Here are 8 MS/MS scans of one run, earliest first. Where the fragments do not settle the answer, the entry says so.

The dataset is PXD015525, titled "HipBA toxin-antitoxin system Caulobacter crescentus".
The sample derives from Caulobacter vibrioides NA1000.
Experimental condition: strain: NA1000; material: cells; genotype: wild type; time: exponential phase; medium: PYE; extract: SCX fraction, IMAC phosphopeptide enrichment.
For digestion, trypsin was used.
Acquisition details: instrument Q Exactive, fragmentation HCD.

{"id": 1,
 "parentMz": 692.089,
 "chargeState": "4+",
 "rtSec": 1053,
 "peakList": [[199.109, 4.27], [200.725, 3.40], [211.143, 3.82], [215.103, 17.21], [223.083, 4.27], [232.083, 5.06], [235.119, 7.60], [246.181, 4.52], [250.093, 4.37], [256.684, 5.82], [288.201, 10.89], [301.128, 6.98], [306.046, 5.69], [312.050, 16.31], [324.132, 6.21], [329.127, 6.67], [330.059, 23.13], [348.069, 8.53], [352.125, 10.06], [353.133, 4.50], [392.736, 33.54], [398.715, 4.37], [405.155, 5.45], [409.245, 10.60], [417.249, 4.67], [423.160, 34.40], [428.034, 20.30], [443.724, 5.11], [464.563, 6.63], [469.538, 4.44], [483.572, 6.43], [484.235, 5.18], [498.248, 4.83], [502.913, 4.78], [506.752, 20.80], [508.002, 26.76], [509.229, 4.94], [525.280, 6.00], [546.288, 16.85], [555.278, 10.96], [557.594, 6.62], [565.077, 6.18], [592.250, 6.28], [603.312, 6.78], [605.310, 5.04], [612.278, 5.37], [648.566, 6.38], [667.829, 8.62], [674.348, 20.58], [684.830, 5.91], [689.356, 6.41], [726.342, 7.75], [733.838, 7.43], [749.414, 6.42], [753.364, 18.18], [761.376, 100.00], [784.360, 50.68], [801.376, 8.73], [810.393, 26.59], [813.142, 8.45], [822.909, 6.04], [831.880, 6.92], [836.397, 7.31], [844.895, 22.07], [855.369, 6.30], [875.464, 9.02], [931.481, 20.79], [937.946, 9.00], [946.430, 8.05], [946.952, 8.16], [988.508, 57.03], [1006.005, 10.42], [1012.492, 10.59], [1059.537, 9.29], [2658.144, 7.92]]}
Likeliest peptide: (+27.99)-HGEAPAPRPAPPQGGGGGSAGGLSQEELR, 80%; else other, 20%
Annotation: 223.083 -> b2; 288.201 -> y2; 324.132 -> a3; 352.125 -> b3; 405.155 -> b4-H2O; 417.249 -> y3; 423.160 -> b4; 464.563 -> b14^3+; 483.572 -> b15^3+; 506.752 -> b10^2+; 546.288 -> y4; 555.278 -> b11^2+; 667.829 -> b13^2+; 674.348 -> y5; 753.364 -> b16^2+; 761.376 -> y6; 801.376 -> b18-H2O^2+; 810.393 -> b18^2+; 844.895 -> b19-H2O^2+; 931.481 -> y8; 946.430 -> b22^2+; 988.508 -> y9; 1012.492 -> b10; 1059.537 -> y10

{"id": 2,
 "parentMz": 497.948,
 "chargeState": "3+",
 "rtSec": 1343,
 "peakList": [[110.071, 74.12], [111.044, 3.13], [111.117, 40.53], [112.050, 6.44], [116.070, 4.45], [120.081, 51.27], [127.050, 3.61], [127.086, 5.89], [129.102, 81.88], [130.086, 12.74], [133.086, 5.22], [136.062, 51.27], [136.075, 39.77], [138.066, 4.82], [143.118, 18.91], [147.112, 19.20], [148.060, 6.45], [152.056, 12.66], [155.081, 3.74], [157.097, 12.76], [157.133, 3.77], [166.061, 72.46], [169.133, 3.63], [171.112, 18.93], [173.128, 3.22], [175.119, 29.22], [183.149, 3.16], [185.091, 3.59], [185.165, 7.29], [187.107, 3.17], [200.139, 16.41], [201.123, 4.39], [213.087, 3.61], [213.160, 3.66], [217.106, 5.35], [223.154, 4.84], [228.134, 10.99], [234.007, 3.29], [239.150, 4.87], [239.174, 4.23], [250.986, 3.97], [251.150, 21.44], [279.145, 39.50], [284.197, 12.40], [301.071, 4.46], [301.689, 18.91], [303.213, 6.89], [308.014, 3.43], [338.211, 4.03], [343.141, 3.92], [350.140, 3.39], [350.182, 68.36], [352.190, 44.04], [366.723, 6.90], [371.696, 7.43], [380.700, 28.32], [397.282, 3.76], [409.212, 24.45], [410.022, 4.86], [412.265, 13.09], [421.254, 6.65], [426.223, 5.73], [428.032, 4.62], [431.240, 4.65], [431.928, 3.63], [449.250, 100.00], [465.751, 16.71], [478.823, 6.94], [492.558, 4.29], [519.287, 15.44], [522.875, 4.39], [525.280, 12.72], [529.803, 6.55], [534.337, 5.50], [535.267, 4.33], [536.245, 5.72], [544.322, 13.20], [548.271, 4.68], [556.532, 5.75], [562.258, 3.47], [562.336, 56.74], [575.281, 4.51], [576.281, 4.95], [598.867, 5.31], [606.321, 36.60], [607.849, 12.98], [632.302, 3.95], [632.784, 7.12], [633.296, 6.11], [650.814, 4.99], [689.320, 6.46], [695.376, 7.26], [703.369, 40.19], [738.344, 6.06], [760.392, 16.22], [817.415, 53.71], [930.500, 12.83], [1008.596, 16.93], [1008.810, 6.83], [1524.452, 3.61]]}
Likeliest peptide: (+27.99)-HIAVLLGGPSSERK, 85%; else other, 15%
Mods: formylation on the N-terminus
Protein: D-alanine--D-alanine ligase (ddl, Q9A5A9)
Taxon: Caulobacter vibrioides
Annotation: 110.071 -> imm. H; 127.086 -> internal-GP-CO; 129.102 -> y1-H2O; 130.086 -> y1-NH3; 138.066 -> a1; 143.118 -> internal-AV-CO; 147.112 -> y1; 155.081 -> internal-GP; 157.097 -> internal-PS-CO; 166.061 -> b1; 171.112 -> internal-AV; 185.091 -> internal-PS; 185.165 -> internal-VL-CO; 213.160 -> internal-VL; 228.134 -> internal-LGG; 251.150 -> a2; 279.145 -> b2; 284.197 -> internal-IAV; 303.213 -> y2; 338.211 -> b6^2+; 350.182 -> b3; 352.190 -> y6^2+; 366.723 -> b7^2+; 371.696 -> y7-H2O^2+; 380.700 -> y7^2+; 397.282 -> internal-IAVL; 409.212 -> y8^2+; 421.254 -> a4; 431.240 -> b4-H2O; 449.250 -> b4; 465.751 -> y9^2+; 519.287 -> y4; 534.337 -> a5; 544.322 -> b5-H2O; 562.336 -> b5; 606.321 -> y5; 703.369 -> y6; 760.392 -> y7; 817.415 -> y8; 930.500 -> y9

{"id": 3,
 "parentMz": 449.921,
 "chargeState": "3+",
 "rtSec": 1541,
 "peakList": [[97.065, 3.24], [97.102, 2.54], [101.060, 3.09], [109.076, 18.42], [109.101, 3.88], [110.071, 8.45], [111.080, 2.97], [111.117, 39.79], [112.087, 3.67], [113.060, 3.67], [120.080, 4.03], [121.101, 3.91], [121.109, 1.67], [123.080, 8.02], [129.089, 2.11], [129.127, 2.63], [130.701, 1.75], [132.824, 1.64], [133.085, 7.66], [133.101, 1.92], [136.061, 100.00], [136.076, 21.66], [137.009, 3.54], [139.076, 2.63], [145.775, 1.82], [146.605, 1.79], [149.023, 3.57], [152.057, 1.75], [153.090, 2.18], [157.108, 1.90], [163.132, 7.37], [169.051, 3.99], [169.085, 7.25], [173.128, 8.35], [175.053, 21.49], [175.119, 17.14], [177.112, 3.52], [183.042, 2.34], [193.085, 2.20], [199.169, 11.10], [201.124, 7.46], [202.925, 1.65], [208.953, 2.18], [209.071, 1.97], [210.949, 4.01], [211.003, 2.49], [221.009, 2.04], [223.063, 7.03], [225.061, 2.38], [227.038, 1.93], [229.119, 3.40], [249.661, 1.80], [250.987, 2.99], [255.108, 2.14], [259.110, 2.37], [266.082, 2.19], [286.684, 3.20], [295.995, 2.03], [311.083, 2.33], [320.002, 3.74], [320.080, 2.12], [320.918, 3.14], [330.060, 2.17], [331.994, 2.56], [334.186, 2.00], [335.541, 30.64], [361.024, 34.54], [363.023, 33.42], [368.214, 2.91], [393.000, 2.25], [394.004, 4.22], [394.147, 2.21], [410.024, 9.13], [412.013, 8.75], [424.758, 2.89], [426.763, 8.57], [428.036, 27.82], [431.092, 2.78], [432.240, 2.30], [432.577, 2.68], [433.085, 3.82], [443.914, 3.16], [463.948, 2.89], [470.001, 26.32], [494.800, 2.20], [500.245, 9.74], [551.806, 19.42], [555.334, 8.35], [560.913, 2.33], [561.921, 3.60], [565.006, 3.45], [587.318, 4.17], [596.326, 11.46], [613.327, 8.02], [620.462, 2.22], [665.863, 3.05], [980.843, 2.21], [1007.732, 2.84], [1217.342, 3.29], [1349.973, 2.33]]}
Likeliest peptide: (+27.99)-SLDRLYGALRR, 55%; else other, 45%
Annotation: 112.087 -> imm. R-NH3; 136.076 -> imm. Y; 157.108 -> y1-H2O; 175.119 -> y1; 201.124 -> a2; 229.119 -> b2; 249.661 -> y4-NH3^2+; 286.684 -> y5^2+; 335.541 -> y8^3+; 368.214 -> y6^2+; 424.758 -> y7^2+; 443.914 -> parent-H2O^3+; 500.245 -> b4; 551.806 -> y9-NH3^2+; 555.334 -> y5-NH3; 587.318 -> b10^2+; 613.327 -> b5

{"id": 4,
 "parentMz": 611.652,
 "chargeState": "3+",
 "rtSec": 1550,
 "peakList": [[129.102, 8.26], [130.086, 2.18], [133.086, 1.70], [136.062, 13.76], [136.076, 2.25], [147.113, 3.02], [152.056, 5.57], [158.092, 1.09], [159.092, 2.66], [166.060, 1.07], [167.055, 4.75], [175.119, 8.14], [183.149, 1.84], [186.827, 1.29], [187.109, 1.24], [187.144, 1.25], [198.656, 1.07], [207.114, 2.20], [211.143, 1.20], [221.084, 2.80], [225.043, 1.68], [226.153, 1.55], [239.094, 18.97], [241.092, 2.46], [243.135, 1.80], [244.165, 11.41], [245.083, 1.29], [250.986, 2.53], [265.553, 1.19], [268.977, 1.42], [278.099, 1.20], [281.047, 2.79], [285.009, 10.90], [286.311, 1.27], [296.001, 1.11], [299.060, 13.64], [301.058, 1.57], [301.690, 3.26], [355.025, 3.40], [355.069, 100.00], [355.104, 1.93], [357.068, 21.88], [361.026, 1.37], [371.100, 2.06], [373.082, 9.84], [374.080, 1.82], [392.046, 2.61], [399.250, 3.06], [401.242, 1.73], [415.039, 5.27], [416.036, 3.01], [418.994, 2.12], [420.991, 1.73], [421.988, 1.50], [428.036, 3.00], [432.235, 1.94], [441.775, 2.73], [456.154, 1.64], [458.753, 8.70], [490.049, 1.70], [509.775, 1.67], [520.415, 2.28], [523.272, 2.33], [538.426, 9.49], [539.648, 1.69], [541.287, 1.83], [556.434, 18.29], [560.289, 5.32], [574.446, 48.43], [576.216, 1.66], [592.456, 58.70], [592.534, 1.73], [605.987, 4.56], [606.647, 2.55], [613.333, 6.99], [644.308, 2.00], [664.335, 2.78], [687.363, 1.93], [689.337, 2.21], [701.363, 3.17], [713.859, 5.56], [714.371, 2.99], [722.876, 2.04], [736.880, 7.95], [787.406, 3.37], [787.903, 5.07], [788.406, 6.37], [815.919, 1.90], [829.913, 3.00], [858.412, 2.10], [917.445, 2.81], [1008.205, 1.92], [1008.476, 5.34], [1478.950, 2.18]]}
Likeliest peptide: (+27.99)-TLFVRRDEVEQAWR, 35%; else other, 65%
Annotation: 158.092 -> y1-NH3; 159.092 -> imm. W; 175.119 -> y1; 243.135 -> b2; 401.242 -> b6^2+; 432.235 -> y3; 458.753 -> b7^2+; 523.272 -> b8^2+; 560.289 -> y4; 664.335 -> y10-NH3^2+; 689.337 -> y5; 701.363 -> b11^2+; 713.859 -> y11-NH3^2+; 736.880 -> b12^2+; 787.406 -> y12-NH3^2+; 787.903 -> y12-NH3^2+ isotope; 788.406 -> y6; 829.913 -> b13^2+; 917.445 -> y7

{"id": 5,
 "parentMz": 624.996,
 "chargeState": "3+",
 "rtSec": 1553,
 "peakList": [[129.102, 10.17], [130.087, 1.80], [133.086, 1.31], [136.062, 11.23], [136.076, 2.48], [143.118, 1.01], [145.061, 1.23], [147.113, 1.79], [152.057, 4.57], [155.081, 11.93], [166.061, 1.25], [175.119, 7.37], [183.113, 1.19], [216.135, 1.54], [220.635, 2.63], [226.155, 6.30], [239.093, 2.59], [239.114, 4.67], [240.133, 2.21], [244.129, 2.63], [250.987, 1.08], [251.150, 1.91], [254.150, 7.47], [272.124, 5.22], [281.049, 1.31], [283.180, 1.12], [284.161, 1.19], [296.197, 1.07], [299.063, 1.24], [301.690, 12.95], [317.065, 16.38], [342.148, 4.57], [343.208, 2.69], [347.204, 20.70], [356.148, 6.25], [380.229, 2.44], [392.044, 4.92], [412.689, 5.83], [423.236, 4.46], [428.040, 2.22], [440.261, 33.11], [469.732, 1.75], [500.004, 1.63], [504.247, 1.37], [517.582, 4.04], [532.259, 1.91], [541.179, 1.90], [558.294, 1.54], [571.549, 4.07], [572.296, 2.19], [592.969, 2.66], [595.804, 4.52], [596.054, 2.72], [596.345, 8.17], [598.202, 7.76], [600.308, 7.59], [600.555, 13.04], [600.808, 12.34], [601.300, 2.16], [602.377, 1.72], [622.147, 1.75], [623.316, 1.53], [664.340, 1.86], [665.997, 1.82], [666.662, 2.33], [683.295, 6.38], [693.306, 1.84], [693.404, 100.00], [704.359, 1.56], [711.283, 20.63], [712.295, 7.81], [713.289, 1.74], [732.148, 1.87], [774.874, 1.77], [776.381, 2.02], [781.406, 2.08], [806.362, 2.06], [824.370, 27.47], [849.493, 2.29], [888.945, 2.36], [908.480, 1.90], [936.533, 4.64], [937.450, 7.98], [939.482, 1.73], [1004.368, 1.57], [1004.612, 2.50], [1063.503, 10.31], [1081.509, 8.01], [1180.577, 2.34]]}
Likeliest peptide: (+27.99)-HNGGM(+15.99)GLLLSGVPGVPPAR, 80%; else other, 20%
Annotation: 145.061 -> internal-SG; 155.081 -> internal-PG; 166.061 -> b1; 175.119 -> y1; 220.635 -> y4^2+; 244.129 -> internal-SGV; 254.150 -> internal-GVP; 343.208 -> y3; 347.204 -> y7^2+; 356.148 -> b7^2+; 412.689 -> b8^2+; 423.236 -> y4-NH3; 440.261 -> y4; 541.179 -> b5; 596.345 -> y6; 598.202 -> b6; 683.295 -> a7; 693.404 -> y7; 711.283 -> b7; 806.362 -> b8-H2O; 824.370 -> b8; 849.493 -> y9; 936.533 -> y10; 937.450 -> b9; 1063.503 -> b11-H2O; 1081.509 -> b11; 1180.577 -> b12

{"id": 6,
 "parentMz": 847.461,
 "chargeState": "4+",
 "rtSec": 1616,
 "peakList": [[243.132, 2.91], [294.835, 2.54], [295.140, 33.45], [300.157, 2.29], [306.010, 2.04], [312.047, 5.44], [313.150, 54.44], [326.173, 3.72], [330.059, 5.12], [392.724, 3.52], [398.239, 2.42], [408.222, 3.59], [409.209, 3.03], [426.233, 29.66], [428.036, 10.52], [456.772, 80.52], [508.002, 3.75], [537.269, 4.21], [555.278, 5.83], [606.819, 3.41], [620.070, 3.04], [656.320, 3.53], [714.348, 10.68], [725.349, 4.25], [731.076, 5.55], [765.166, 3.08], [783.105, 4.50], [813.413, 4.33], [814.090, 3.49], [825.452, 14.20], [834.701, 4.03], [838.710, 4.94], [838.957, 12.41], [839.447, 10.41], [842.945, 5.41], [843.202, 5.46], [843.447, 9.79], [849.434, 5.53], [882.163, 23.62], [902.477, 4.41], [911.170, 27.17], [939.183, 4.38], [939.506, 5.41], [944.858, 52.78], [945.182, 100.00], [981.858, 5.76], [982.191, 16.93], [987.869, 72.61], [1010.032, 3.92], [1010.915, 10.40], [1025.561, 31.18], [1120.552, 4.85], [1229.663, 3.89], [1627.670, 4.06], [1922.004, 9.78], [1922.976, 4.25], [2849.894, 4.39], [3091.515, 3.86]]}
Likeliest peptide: (+27.99)-VGQLETSGLQGVIVRPGNVLEGGADPRREGVAK, 30%; else other, 70%
Annotation: 243.132 -> internal-LE; 295.140 -> b3-H2O; 300.157 -> internal-LEG; 313.150 -> b3; 398.239 -> a4; 408.222 -> b4-H2O; 409.209 -> b4-NH3; 426.233 -> b4; 456.772 -> y8^2+; 537.269 -> b5-H2O; 555.278 -> b5; 606.819 -> y12^2+; 656.320 -> b6; 725.349 -> b7-H2O; 825.452 -> y24^3+; 842.945 -> parent-H2O^4+; 843.202 -> parent-NH3^4+; 843.447 -> parent-NH3^4+ isotope; 882.163 -> y26^3+; 902.477 -> y18-H2O^2+; 911.170 -> y27^3+; 944.858 -> y28^3+; 987.869 -> y29^3+; 1025.561 -> y30^3+

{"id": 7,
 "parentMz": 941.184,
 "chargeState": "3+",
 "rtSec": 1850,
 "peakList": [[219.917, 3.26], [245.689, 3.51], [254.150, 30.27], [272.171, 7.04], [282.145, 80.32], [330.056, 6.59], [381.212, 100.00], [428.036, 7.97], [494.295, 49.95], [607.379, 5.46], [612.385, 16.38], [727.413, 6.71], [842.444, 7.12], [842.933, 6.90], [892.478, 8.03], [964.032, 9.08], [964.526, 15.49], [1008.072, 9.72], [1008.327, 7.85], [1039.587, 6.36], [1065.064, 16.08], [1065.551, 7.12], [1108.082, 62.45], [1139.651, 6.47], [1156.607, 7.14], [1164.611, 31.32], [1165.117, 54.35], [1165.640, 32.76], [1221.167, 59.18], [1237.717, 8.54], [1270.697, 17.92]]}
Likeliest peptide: (+27.99)-GPVVLISNSPRPSHDVVAQLDALGVPR, 40%; else other, 60%
Annotation: 254.150 -> a3; 272.171 -> y2; 282.145 -> b3; 381.212 -> b4; 494.295 -> b5; 607.379 -> b6; 612.385 -> y6; 727.413 -> y7; 842.444 -> b16^2+; 964.032 -> y18^2+; 964.526 -> y18^2+ isotope; 1039.587 -> y10; 1108.082 -> y21^2+; 1164.611 -> y22^2+; 1165.117 -> y22^2+ isotope; 1221.167 -> y23^2+; 1237.717 -> y12; 1270.697 -> y24^2+

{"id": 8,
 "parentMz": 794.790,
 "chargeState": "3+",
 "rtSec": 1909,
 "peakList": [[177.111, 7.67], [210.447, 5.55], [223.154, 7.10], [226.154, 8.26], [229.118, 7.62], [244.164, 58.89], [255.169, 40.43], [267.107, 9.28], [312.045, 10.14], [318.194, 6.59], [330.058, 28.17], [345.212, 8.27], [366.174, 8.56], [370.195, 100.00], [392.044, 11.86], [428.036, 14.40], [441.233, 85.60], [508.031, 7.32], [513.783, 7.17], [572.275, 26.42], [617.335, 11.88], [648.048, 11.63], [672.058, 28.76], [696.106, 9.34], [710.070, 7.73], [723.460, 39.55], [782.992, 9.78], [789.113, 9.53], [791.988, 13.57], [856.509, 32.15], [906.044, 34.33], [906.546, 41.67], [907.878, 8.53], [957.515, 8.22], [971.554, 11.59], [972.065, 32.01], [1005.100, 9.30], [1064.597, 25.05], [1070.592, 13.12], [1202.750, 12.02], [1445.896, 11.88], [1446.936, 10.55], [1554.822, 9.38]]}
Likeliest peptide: (+27.99)-LLDAMVEHPILVNRPIVVTPK, 40%; else other, 60%
Annotation: 226.154 -> y2-H2O; 229.118 -> internal-LD; 244.164 -> y2; 255.169 -> b2; 267.107 -> internal-EH; 345.212 -> y3; 366.174 -> internal-VEH; 370.195 -> b3; 441.233 -> b4; 572.275 -> b5; 710.070 -> y19^3+; 723.460 -> y13^2+; 782.992 -> y14-H2O^2+; 789.113 -> parent-NH3^3+; 791.988 -> y14^2+; 856.509 -> y15^2+; 906.044 -> y16^2+; 906.546 -> y16^2+ isotope; 971.554 -> y17^2+; 1064.597 -> y19^2+; 1445.896 -> y13